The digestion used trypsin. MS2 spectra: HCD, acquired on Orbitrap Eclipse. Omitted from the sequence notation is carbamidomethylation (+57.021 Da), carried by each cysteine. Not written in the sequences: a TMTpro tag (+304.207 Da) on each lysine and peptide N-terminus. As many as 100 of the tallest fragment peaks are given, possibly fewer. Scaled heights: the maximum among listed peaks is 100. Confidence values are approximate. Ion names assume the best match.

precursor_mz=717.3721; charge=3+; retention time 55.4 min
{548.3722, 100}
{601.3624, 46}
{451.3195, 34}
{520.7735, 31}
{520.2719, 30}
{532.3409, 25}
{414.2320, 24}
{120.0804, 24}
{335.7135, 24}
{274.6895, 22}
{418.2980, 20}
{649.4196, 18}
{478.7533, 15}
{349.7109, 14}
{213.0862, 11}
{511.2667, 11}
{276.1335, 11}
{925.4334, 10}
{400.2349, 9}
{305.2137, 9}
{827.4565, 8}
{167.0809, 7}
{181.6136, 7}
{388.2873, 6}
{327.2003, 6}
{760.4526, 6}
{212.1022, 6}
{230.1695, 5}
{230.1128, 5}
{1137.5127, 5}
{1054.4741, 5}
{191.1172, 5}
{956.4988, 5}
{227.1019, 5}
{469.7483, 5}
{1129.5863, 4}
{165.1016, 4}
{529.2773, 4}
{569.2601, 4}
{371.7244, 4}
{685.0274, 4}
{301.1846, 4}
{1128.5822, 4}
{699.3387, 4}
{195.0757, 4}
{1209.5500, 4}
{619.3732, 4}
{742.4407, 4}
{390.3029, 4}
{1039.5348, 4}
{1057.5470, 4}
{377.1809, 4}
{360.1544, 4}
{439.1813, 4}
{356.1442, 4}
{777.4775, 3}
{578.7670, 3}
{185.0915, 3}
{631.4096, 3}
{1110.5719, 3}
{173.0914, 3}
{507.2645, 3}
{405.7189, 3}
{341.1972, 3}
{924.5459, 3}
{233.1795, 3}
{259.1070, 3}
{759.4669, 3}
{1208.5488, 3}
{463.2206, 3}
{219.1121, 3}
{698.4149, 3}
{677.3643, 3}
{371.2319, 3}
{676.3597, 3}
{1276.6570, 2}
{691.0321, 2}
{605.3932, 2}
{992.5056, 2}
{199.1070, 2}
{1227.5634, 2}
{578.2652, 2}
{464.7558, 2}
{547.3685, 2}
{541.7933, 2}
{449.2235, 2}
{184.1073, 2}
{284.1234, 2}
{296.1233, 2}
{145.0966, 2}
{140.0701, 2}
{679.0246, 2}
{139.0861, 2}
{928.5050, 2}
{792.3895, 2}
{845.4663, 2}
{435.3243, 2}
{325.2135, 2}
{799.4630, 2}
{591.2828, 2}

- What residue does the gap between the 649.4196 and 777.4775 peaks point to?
  The two peaks differ by 128.0579; this matches glutamine (Q), residue mass 128.0586.

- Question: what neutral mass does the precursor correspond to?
  2149.094 Da, found by subtracting 1.00728 from the m/z and multiplying the difference by 3.

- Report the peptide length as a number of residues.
  Its length is 13 residues.

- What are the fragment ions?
  451.3195 (y1 +K), 548.3722 (y2 +P), 274.6895 (y2++), 649.4196 (y3 +T), 325.2135 (y3++), 777.4775 (y4 +Q), 924.5459 (y5 +F), 418.2980 (b1 +L), 532.3409 (b2 +N), 699.3387 (b3 +S[+79.9663]), 925.4334 (b5 +PE), 1054.4741 (b6 +E), 631.4096 (y3-H2O), 759.4669 (y4-H2O), 760.4526 (y4-NH3), 601.3624 (b3-H3PO4), 698.4149 (b4-H3PO4), 827.4565 (b5-H3PO4), 956.4988 (b6-H3PO4), 1057.5470 (b7-H3PO4), 1137.5127 (b7-H2O), 1128.5822 (b8-H3PO4), 1208.5488 (b8-H2O), 390.3029 (a1), 145.0966 (internal TA-CO), 173.0914 (internal TA), 191.1172 (internal AF-CO), 199.1070 (internal TP), 212.1022 (internal QT-H2O), 219.1121 (internal AF), 227.1019 (internal PE), 230.1128 (internal QT), 276.1335 (internal FQ), 356.1442 (internal PEE), 377.1809 (internal FQT), 120.0804 (immonium F), 305.2137 (tag ion), 1129.5863 (b8-H3PO4 isotope), 1209.5500 (b8-H2O isotope)

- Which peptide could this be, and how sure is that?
  LNS[+79.9663]PEETAFQTPK, 99%